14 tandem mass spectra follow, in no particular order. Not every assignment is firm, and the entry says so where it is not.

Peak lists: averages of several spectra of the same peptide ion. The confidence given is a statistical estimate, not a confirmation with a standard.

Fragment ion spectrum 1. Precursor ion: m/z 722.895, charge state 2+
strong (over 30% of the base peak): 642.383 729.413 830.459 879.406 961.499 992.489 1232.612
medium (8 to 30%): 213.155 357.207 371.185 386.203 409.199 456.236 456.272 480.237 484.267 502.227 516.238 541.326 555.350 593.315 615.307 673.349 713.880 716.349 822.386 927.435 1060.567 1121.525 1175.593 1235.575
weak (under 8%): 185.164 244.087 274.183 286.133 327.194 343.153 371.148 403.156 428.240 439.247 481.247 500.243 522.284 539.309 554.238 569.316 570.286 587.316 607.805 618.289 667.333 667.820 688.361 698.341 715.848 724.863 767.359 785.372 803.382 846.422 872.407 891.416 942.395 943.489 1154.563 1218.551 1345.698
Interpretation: VIGDVMTSSPLAVR (99%)
Bonds covered: 10 of 13
What each peak is: 185.16 = a2+; 213.16 = b2+; 274.18 = y2+; 286.13 = internal-IGD; 403.16 = internal-GDVM; 456.27 = a5+; 481.25 = y9++; 484.27 = b5+; 555.35 = y5+; 587.32 = a6+; 607.81 = y12-H2O++; 615.31 = b6+; 642.38 = y6+; 673.35 = y13++; 688.36 = a7+; 698.34 = b7-H2O+; 713.88 = parent-H2O++; 716.35 = b7+; 729.41 = y7+; 785.37 = b8-H2O+; 803.38 = b8+; 830.46 = y8+; 872.41 = b9-H2O+; 943.49 = y9-H2O+; 961.50 = y9+; 1060.57 = y10+; 1175.59 = y11+; 1232.61 = y12+; 1345.70 = y13+

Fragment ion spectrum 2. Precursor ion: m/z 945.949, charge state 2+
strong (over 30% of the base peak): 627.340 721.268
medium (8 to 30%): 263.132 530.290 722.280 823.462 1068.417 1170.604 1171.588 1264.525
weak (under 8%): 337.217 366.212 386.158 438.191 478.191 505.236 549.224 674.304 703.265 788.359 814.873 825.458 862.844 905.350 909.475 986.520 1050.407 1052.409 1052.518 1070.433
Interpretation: YDQAAGDPSYPVPPGLPF (90%)
Bonds covered: 8 of 17
What each peak is: 263.13 = y2+; 386.16 = internal-DQAA; 478.19 = b4+; 530.29 = y5+; 549.22 = b5+; 627.34 = y6+; 703.27 = b7-H2O+; 721.27 = b7+; 722.28 = b7+ isotope; 823.46 = y8+; 905.35 = b9+; 986.52 = y9+; 1050.41 = b10-H2O+; 1068.42 = b10+; 1170.60 = y11+; 1171.59 = y11+ isotope; 1264.53 = b12+

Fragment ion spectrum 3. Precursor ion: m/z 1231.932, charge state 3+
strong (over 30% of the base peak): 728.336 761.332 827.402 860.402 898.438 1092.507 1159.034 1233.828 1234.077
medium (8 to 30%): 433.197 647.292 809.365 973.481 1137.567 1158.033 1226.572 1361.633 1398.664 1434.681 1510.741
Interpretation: VDETPSVVAPAAEIMPLQDINSEENALVNDVEER (90%)
Bonds covered: 12 of 33
What each peak is: 433.20 = y3+; 647.29 = y5+; 728.34 = b7+; 761.33 = y6+; 809.37 = y14++; 827.40 = b8+; 860.40 = y7+; 898.44 = b9+; 973.48 = y8+; 1092.51 = y19++; 1137.57 = b12+; 1158.03 = y20++; 1398.66 = y25++; 1510.74 = b15+

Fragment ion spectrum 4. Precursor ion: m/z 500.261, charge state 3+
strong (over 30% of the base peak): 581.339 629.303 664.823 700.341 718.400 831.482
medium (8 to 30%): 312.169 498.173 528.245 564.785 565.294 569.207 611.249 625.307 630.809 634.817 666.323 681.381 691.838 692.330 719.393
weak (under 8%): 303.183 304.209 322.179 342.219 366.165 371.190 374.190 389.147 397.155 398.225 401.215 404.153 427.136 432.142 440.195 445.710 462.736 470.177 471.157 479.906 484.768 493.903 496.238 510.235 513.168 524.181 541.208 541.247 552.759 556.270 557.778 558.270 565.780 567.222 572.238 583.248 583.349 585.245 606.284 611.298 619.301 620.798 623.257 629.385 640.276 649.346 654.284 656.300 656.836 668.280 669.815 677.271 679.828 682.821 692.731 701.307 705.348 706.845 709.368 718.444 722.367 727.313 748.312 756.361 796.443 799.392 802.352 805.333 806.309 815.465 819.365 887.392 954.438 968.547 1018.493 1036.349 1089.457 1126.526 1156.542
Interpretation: VAAEC[Carbamidomethyl]HLHGLVHR (99%)
Bonds covered: 9 of 12
What each peak is: 312.17 = y2+; 371.19 = b4+; 427.14 = internal-EC[Carbamidomethyl]H; 432.14 = internal-AAEC[Carbamidomethyl]; 484.77 = y8++; 498.17 = internal-AEC[Carbamidomethyl]H; 556.27 = y9-NH3++; 564.79 = y9++; 565.29 = y9++ isotope; 581.34 = y5+; 620.80 = y10-NH3++; 629.30 = y10++; 640.28 = a6+; 656.30 = y11-NH3++; 664.82 = y11++; 668.28 = b6+; 691.84 = y12-NH3++; 692.33 = y12-NH3++ isotope; 700.34 = y12++; 718.40 = y6+; 719.39 = y6+ isotope; 831.48 = y7+; 968.55 = y8+

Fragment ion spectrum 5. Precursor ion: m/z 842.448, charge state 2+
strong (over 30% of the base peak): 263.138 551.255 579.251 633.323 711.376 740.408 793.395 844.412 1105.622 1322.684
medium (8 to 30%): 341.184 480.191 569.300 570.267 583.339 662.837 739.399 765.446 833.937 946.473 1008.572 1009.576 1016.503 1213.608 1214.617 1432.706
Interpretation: VYVGC[Carbamidomethyl]PGVIAVLDHGK (99%)
Bonds covered: 9 of 15
What each peak is: 263.14 = b2+; 341.18 = y3+; 480.19 = internal-YVGC[Carbamidomethyl]; 551.26 = a5+; 569.30 = y5+; 579.25 = b5+; 633.32 = y12++; 711.38 = y14++; 739.40 = y7+; 833.94 = parent-NH3++; 1008.57 = y10+; 1009.58 = y10+ isotope; 1016.50 = b10+; 1105.62 = y11+; 1322.68 = y13+

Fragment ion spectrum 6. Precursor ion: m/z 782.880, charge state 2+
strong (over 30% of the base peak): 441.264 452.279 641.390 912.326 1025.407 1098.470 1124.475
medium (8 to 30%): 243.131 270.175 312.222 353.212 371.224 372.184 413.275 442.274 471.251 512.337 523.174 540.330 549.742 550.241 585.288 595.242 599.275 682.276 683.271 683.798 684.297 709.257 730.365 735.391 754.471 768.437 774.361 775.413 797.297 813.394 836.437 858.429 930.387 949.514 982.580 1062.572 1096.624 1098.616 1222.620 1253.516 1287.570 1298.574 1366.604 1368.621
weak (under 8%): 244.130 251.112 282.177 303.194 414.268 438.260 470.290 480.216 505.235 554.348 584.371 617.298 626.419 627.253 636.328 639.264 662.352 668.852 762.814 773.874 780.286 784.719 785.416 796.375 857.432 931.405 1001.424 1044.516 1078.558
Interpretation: VVLEVLDDSDSSMR (99%)
Bonds covered: 9 of 13
What each peak is: 312.22 = b3+; 413.28 = a4+; 441.26 = b4+; 442.27 = b4+ isotope; 480.22 = y4+; 512.34 = a5+; 540.33 = b5+; 595.24 = y5+; 627.25 = y11++; 682.28 = y6+; 683.27 = y6+ isotope; 683.80 = y12++; 684.30 = y12++ isotope; 768.44 = b7+; 773.87 = parent-H2O++; 774.36 = parent-NH3++; 797.30 = y7+; 912.33 = y8+; 1025.41 = y9+; 1124.48 = y10+; 1253.52 = y11+; 1366.60 = y12+

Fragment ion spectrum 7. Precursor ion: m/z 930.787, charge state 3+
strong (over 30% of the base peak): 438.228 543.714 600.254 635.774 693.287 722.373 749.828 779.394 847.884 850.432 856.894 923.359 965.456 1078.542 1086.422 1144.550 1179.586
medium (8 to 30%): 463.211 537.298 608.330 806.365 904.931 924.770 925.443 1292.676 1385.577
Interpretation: YPDGSSTSGAYIADLLTLDAGNAVSGFK (90%)
Bonds covered: 13 of 27
What each peak is: 438.23 = y4+; 463.21 = internal-YIAD; 537.30 = y5+; 608.33 = y6+; 722.37 = y7+; 779.39 = y8+; 850.43 = y9+; 923.36 = b10+; 924.77 = parent-H2O+++; 965.46 = y10+; 1078.54 = y11+; 1086.42 = b11+; 1179.59 = y12+; 1292.68 = y13+; 1385.58 = b14+

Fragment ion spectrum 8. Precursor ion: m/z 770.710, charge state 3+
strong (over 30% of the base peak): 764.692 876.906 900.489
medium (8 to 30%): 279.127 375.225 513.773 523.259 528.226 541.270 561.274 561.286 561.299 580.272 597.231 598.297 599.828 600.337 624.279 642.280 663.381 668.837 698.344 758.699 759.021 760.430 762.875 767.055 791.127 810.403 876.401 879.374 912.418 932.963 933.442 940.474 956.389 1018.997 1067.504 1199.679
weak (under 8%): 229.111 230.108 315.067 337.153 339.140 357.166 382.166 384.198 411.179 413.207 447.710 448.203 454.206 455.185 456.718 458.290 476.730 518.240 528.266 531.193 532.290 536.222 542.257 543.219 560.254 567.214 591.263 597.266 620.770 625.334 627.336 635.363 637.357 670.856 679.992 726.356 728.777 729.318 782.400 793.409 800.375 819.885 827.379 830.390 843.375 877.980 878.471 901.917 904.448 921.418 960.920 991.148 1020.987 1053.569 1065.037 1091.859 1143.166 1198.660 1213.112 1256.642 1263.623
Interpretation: W[Oxidation]AATLGGGEDPWLLEHADLSR (99%)
Bonds covered: 11 of 20
What each peak is: 375.23 = y3+; 541.27 = b5-H2O+; 561.30 = y5+; 598.30 = b6-H2O+; 668.84 = y11++; 698.34 = y6+; 726.36 = y12++; 764.69 = parent-H2O+++; 782.40 = y13-NH3++; 810.40 = y7-NH3+; 827.38 = y7+; 876.40 = y16++; 901.92 = b17-H2O++; 932.96 = y17++; 940.47 = y8+; 956.39 = b10-H2O+; 1019.00 = y19++; 1053.57 = y9+

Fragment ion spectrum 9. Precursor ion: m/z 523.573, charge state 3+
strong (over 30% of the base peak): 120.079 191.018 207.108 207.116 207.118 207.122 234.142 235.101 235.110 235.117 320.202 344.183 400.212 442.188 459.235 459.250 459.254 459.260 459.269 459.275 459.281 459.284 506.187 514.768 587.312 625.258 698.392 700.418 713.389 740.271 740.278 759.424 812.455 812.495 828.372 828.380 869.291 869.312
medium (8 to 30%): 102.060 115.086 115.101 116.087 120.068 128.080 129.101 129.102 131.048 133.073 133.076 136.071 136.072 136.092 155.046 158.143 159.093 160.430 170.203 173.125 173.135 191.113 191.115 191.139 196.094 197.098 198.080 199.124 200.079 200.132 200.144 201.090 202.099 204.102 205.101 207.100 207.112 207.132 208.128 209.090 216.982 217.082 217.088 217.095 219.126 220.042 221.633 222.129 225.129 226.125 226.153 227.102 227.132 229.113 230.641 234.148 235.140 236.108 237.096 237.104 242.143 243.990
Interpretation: YAWGM[Oxidation]DELQPQSK (70%); or YAW[Oxidation]GMDELQPQSK (30%)
What each peak is (top candidate): 129.10 = y1-H2O+; 136.07 = a1+; 159.09 = Imm-W; 207.11 = a2+; 217.10 = b2-H2O+; 234.14 = y2+; 235.11 = b2+; 344.18 = y3-H2O+; 459.25 = y4+; 587.31 = y5+; 625.26 = b5+; 700.42 = y6+; 740.27 = b6+; 869.31 = b7+

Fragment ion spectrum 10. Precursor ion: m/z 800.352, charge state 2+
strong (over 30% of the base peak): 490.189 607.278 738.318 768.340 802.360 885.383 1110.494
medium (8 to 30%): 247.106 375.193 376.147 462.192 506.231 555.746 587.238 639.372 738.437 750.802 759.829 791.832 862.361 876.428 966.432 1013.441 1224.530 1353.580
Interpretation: VM[Oxidation]ENPQFMTMAER (99%)
Bonds covered: 10 of 12
What each peak is: 247.11 = b2+; 375.19 = y3+; 376.15 = b3+; 462.19 = a4+; 490.19 = b4+; 506.23 = y4+; 555.75 = y9++; 587.24 = b5+; 607.28 = y5+; 738.32 = y6+; 750.80 = y12++; 768.34 = parent-CH4SO++; 791.83 = parent-NH3++; 862.36 = b7+; 885.38 = y7+; 1013.44 = y8+; 1110.49 = y9+; 1224.53 = y10+; 1353.58 = y11+

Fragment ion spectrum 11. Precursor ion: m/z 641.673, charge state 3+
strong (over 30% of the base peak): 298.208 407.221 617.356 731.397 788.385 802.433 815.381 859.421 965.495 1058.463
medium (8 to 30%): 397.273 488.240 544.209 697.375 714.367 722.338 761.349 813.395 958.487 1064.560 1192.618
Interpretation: VVVVSSC[Carbamidomethyl]GAVYANPIYPK (99%)
Bonds covered: 9 of 17
What each peak is: 298.21 = b3+; 397.27 = b4+; 407.22 = y3+; 488.24 = internal-NPIY; 617.36 = y5+; 714.37 = y6-NH3+; 731.40 = y6+; 788.39 = b8+; 802.43 = y7+; 813.40 = y15++; 859.42 = b9+; 958.49 = b10+; 965.50 = y8+; 1064.56 = y9+

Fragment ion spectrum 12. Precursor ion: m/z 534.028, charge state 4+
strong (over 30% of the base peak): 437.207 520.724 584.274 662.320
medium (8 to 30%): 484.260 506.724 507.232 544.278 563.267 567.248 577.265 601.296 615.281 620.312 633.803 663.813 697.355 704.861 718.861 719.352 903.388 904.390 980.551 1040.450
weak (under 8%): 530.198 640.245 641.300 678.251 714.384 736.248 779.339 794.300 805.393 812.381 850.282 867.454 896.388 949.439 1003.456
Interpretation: VFQHEFDHLLGILFFDR (99%)
Bonds covered: 9 of 16
What each peak is: 437.21 = y3+; 520.72 = b8++; 567.25 = y4-NH3+; 577.27 = b9++; 584.27 = y4+; 633.80 = b10++; 641.30 = b5+; 662.32 = b11++; 697.36 = y5+; 718.86 = b12++; 719.35 = b12++ isotope; 867.45 = y7+; 903.39 = b7+; 980.55 = y8+; 1040.45 = b8+

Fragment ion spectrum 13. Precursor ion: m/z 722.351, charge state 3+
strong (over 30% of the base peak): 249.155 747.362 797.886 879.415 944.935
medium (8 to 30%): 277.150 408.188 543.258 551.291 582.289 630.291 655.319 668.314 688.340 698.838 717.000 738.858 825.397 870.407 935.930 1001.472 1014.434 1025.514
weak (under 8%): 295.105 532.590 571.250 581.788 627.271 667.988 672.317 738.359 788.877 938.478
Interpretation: YLMYTPSFHSLHHTQFR (99%)
Bonds covered: 13 of 16
What each peak is: 249.16 = a2+; 277.15 = b2+; 295.11 = internal-MY; 408.19 = b3+; 543.26 = a4+; 551.29 = y4+; 571.25 = b4+; 581.79 = y9++; 582.29 = y9++ isotope; 630.29 = y15+++; 655.32 = y10++; 667.99 = y16+++; 668.31 = y16+++ isotope; 688.34 = y5+; 698.84 = y11++; 738.36 = y12-H2O++; 738.86 = y12-NH3++; 747.36 = y12++; 788.88 = y13-H2O++; 797.89 = y13++; 825.40 = y6+; 870.41 = y14-H2O++; 879.42 = y14++; 935.93 = y15-H2O++; 938.48 = y7+; 944.94 = y15++; 1001.47 = y16++; 1025.51 = y8+

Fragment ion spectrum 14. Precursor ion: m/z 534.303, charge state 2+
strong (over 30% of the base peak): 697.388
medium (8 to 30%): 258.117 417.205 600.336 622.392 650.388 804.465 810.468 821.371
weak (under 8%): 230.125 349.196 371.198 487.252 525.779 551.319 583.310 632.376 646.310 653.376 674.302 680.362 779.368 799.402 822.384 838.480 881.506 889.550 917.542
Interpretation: WAIPITRPN (99%)
Bonds covered: 6 of 8
What each peak is: 230.13 = a2+; 258.12 = b2+; 349.20 = y6++; 371.20 = b3+; 487.25 = y4+; 525.78 = parent-NH3++; 583.31 = y5-NH3+; 600.34 = y5+; 680.36 = y6-NH3+; 697.39 = y6+; 810.47 = y7+; 838.48 = b7+; 881.51 = y8+

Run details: Sample from Zea mays. MS2 fragmentation method: CID.